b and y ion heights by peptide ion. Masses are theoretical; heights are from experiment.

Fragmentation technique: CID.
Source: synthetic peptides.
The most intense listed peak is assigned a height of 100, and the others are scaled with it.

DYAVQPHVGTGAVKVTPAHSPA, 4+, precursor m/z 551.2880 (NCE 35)
187.11	7	y2
206.10	2	y4²⁺
241.62	1	y5²⁺
274.14	2	y3
279.10	43	b2
290.15	1	y6²⁺
303.17	1	y9³⁺
336.19	1	y10³⁺
340.67	1	y7²⁺
350.13	21	b3
359.87	1	y11³⁺
390.21	1	y8²⁺
406.19	1	b7²⁺
411.20	1	y4
412.56	6	y13³⁺
431.57	6	y14³⁺
449.20	10	b4
455.72	1	b8²⁺
464.59	6	y15³⁺
475.25	2	b14³⁺
482.24	3	y5
484.24	3	b9²⁺
510.28	6	y16³⁺
539.31	4	y11²⁺
541.95	2	b16³⁺
542.63	1	y17³⁺
563.27	1	b11²⁺
574.31	13	b17³⁺
577.26	4	b5
579.29	34	y6
597.98	2	b18³⁺
598.79	2	b12²⁺
646.85	9	y14²⁺
648.32	5	b13²⁺
672.68	13	b20³⁺
674.31	4	b6
680.34	5	y7
696.37	100	y21³⁺
696.39	100	y15²⁺
705.03	9	b21³⁺
712.37	3	b14²⁺
764.92	2	y16²⁺
779.40	2	y8
811.37	1	b7
812.43	1	b16²⁺
813.44	38	y17²⁺
860.95	2	b17²⁺
877.47	2	y18²⁺
896.47	1	b18²⁺
907.50	1	y9
910.44	1	b8
927.01	1	y19²⁺
962.52	1	y20²⁺
967.46	1	b9
1006.57	1	y10
1044.06	1	y21²⁺
1068.51	1	b10
1077.61	1	y11
1125.53	1	b11
1134.63	1	y12
1196.57	1	b12
1295.64	1	b13
1391.76	1	y15

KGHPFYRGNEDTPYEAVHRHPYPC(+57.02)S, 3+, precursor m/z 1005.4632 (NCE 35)
323.18	10	b3
363.13	91	y3
420.24	1	b4
526.20	17	y4
527.24	18	y8²⁺
529.27	2	b9²⁺
567.30	3	b5
576.77	6	y9²⁺
593.79	5	b10²⁺
612.29	14	y10²⁺
623.25	37	y5
651.30	26	b11²⁺
676.81	13	y11²⁺
701.83	25	b12²⁺
730.37	3	b6
750.35	16	b13²⁺
758.34	6	y12²⁺
760.31	19	y6
806.87	26	y13²⁺
886.47	16	b7
896.41	34	b15²⁺
914.91	11	y15²⁺
916.41	64	y7
931.93	12	b16²⁺
943.49	7	b8
979.43	36	y16²⁺
1036.45	20	y17²⁺
1053.47	71	y8
1057.53	5	b9
1064.96	7	y18²⁺
1152.54	24	y9
1186.58	10	b10
1223.57	20	y10
1224.54	29	y20²⁺
1245.10	5	b21²⁺
1298.08	11	y21²⁺
1301.60	100	b11
1352.62	18	y11
1375.15	1	b23²⁺
1402.65	8	b12
1499.70	1	b13
1515.68	2	y12
1612.73	3	y13
1662.77	2	b14
1713.78	7	y14
1791.81	5	b15
1862.85	1	b16
1961.91	2	b17

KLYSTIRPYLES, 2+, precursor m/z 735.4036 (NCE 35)
235.09	1	y2
242.19	3	b2
348.18	1	y3
405.25	5	b3
431.76	1	b7²⁺
439.24	1	y7²⁺
480.29	1	b8²⁺
492.28	3	b4
511.24	1	y4
533.28	1	y9²⁺
561.82	5	b9²⁺
593.33	4	b5
608.29	22	y5
618.36	14	b10²⁺
671.36	3	y11²⁺
682.88	100	b11²⁺
706.41	12	b6
764.39	18	y6
862.51	35	b7
877.48	15	y7
959.57	1	b8
978.53	15	y8
1065.56	32	y9
1122.63	4	b9
1228.62	57	y10
1235.71	7	b10
1341.70	28	y11
1364.76	1	b11

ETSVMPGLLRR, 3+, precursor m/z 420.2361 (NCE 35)
166.11	1	y2²⁺
175.12	4	y1
222.66	1	y3²⁺
231.10	2	b2
279.20	1	y4²⁺
307.71	5	y5²⁺
331.22	1	y2
356.23	100	y6²⁺
421.76	49	y7²⁺
444.30	7	y3
471.29	8	y8²⁺
514.81	39	y9²⁺
542.79	6	b10²⁺
557.39	7	y4
614.41	2	y5
702.31	7	b7
711.46	3	y6